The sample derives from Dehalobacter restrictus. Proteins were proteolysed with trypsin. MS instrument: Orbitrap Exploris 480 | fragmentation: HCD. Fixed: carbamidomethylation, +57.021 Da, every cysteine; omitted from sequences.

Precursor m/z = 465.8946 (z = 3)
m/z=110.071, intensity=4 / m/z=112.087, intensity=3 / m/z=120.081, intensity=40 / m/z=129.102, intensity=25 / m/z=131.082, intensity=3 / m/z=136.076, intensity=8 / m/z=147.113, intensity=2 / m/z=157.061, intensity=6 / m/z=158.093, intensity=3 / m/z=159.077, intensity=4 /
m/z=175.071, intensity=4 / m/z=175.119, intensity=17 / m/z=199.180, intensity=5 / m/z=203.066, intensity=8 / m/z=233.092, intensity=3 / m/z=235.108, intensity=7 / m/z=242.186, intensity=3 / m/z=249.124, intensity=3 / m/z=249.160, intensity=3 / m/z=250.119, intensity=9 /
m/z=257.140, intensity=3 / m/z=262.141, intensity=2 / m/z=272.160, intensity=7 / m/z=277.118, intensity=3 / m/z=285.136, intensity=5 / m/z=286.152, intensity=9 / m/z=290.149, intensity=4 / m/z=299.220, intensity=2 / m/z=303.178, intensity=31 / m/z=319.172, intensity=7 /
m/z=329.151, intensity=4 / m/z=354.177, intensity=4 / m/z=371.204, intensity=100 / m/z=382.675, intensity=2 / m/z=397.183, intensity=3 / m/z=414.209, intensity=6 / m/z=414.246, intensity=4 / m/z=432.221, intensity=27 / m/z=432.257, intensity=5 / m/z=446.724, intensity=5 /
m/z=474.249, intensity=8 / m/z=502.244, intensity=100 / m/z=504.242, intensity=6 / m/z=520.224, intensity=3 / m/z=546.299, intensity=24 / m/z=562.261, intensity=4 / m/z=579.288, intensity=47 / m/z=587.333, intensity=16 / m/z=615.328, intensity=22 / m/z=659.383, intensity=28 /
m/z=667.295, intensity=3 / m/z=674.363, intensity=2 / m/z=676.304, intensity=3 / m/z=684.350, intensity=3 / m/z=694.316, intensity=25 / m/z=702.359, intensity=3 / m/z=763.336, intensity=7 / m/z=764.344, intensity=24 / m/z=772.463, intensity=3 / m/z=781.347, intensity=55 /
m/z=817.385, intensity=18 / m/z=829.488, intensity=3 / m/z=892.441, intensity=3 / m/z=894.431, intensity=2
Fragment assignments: Imm-R-NH3 (112.09), b2-NH3²⁺ (120.08), y1-NH3 (158.09), internal SD-CO (175.07), y1 (175.12), internal SD (203.07), internal FE-CO (249.12), internal FE (277.12), y2-NH3 (286.15), y4²⁺ (290.15), y2 (303.18), b3-NH3 (354.18), b3 (371.20), y3-H2O (414.21), y3 (432.22), a4 (474.25), b4 (502.24), y4-NH3 (562.26), y4 (579.29), a5 (587.33), b5 (615.33), a6 (674.36), y5-H2O (676.30), b6-H2O (684.35), y5 (694.32), b6 (702.36), y6-H2O (763.34), y6 (781.35), b7 (817.39), y7 (894.43)
ID: RVDMISDFEQR - 99%
Modified residues: none; Monoisotopic mass: 1394.6612 Da; Precursor mass error: +0.5 ppm; Matched intensity: 71%; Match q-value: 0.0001; Protein: Ribose-5-phosphate isomerase B (rpiB, A0A857DLZ3); Position in protein: 136-146; Organism: Dehalobacter restrictus; Order taken from the database: R1-D3
Probable second peptide in the scan: TGIINLSGR, charge 2, m/z 465.77; its peaks: b2 (159.08), b3 (272.16), y3 (319.17), y4 (432.26), y5 (546.30), y6 (659.38), y7 (772.46), y8 (829.49)